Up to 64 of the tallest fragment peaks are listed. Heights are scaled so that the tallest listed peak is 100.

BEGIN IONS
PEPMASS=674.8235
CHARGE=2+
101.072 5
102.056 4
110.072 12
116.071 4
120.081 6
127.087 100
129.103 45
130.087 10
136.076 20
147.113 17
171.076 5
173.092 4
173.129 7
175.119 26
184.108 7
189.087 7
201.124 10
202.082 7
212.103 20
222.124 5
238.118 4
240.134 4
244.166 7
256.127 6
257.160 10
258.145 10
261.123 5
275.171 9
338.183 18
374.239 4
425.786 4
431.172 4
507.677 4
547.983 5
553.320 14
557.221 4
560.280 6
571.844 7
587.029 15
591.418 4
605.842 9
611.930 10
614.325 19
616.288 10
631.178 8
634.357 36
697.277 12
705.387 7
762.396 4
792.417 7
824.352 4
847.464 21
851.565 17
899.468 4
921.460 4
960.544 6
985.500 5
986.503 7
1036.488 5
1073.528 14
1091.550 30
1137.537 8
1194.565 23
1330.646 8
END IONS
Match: (cam)-PGTDESAPYVQK
Match confidence: high
Chemical formula: C58H89N15O22
Matched intensity: 52%
Protein match: Lysine decarboxylase-like protein (Tb05.30H13.580, Q57VB7)
Precursor neutral mass: 1347.632 Da
Order not shown by the fragments: P8-Y9
Explained peaks:
127.087 → a1
129.103 → y1-H2O
634.357 → y5
1194.565 → y11
212.103 → b2
136.076 → imm(Y)
147.113 → y1
697.277 → b7-H2O
130.087 → y1-NH3
257.160 → y2-H2O
258.145 → y2-NH3
275.171 → y2
1137.537 → y10
705.387 → y6
184.108 → a2
792.417 → y7
256.127 → int SAP
560.280 → y10-H2O++
261.123 → int PY
1036.488 → y9
101.072 → imm(Q)
102.056 → imm(E)
374.239 → y3
557.221 → b5
238.118 → int SAP-H2O
921.460 → y8

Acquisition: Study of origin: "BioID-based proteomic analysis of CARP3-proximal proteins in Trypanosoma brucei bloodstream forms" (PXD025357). In terms of species, the sample is from Trypanosoma brucei. Conditions of this sample: material: cells; time: bloodstream form. Protein cleavage by trypsin. These spectra were measured on Q Exactive. The software merged each recognised isotope cluster into one peak at charge 1.